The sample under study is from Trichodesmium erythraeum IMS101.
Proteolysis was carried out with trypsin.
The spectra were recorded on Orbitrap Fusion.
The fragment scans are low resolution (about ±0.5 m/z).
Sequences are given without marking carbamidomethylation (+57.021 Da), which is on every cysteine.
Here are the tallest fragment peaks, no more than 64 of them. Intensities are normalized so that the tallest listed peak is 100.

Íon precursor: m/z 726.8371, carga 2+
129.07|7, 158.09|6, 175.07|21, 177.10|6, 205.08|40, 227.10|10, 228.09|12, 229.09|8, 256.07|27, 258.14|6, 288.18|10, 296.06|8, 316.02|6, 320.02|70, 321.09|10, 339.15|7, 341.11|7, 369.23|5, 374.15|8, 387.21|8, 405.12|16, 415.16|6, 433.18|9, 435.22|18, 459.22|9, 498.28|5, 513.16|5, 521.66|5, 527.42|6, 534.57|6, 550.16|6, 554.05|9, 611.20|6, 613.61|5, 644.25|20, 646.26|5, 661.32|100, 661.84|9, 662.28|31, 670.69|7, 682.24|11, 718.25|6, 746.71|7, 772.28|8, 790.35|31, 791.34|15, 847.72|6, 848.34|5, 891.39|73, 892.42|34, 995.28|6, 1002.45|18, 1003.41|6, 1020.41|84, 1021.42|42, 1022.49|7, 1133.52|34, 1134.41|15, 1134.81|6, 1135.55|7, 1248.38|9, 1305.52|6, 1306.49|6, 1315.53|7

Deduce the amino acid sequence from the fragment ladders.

The precursor, m/z 726.8371 with charge state 2+, has neutral mass 1451.660 Da.

Beginning at water plus a proton (19.018), read the y ions from the C-terminus:
y1 175.07: +156.05 = R
y2 288.18: +113.11 = L/I
y3 435.22: +147.04 = F
y5 661.32: +226.10 = a gap that may be E + P, or L/I + L/I (this step gives no order)
y6 790.35: +129.03 = E
y7 891.39: +101.04 = T
y8 1020.41: +129.02 = E
y9 1133.52: +113.11 = L/I
y10 1248.38: +114.86 = D
y11 1305.52: +57.14 = G
Delta (MH+ - last y): 147.15 = possibly F, or M(+15.99)

b series, reading in from the N-terminus, initial value a proton (1.007):
b2 205.08: +204.07 = a gap that may be F + G, or G + M(+15.99) (this step gives no order)
b3 320.02: +114.94 = D
b4 433.18: +113.16 = L/I

Combined: [gap 147.15]GDLETE[gap 226.10]FLR. These steps give only the mass of each gap. L = Leu or Ile.

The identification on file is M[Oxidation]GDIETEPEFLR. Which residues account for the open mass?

147.15 Da is M[Oxidation], whose residues add up to 147.035.
226.10 Da is PE, whose residues add up to 226.095.
Peptide mass: 1451.660 Da (calculated).

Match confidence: high, 99%
Peaks accounted for:
| m/z | ion |
|---|---|
| 661.32 | y5+ |
| 1020.41 | y8+ |
| 891.39 | y7+ |
| 320.02 | b3+ |
| 1021.42 | y8+ iso1 |
| 205.08 | b2+ |
| 1133.52 | y9+ |
| 892.42 | y7+ iso1 |
| 790.35 | y6+ |
| 175.07 | y1+ |
| 644.25 | y5-NH3+ or y11-H2O++ |
| 1002.45 | y8-H2O+ |
| 435.22 | y3+ |
| 405.12 | a4+ |
| 1134.41 | y9+ iso1 |
| 791.34 | y6+ iso1 |
| 288.18 | y2+ |
| 433.18 | b4+ |
| 1248.38 | y10+ |
| 772.28 | y6-H2O+ |
| 158.09 | y1-NH3+ |
| 177.10 | a2+ |
| 1305.52 | y11+ |
| 415.16 | b4-H2O+ |